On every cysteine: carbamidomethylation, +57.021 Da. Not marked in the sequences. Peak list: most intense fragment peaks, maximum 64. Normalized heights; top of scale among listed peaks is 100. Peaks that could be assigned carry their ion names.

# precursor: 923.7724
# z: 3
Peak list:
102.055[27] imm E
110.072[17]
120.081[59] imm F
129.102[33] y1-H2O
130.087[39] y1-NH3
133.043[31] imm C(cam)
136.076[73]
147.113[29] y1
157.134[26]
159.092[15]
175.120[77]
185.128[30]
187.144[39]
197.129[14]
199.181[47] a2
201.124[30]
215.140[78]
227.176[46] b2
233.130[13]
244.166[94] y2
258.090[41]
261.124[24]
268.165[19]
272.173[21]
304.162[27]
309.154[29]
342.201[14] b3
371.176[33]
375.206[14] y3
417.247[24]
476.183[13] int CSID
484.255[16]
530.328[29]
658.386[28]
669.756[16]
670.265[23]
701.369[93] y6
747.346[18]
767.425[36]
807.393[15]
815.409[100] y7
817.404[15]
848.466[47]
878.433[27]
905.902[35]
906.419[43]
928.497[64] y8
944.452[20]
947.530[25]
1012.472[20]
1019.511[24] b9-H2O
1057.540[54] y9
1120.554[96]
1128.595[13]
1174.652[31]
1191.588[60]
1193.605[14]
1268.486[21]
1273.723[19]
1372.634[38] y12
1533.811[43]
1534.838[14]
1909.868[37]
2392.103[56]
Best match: IIDFSFNSICSIDAEEINPQTMPK
ID confidence: very likely
Modifications: only the fixed ones
Elemental formula: C121H189N29O41S2
Theoretical neutral mass: 2768.3037 Da
Cleavages seen: 10 of 23
From protein: Protein phosphatase 1, regulatory subunit, putative (Tb05.29K2.820, Q57VV4)
Order taken from the database: F4-I12, D13-E15, P19-T21

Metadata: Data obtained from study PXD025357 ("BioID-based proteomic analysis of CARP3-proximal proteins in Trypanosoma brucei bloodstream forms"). Sample organism: Trypanosoma brucei. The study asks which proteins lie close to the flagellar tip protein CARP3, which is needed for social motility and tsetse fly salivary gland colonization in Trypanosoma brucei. Protein digestion was performed with trypsin. Instrument | Q Exactive. Peaks come from MaxQuant's processed lists, in which most multiply charged fragments are given as 1+.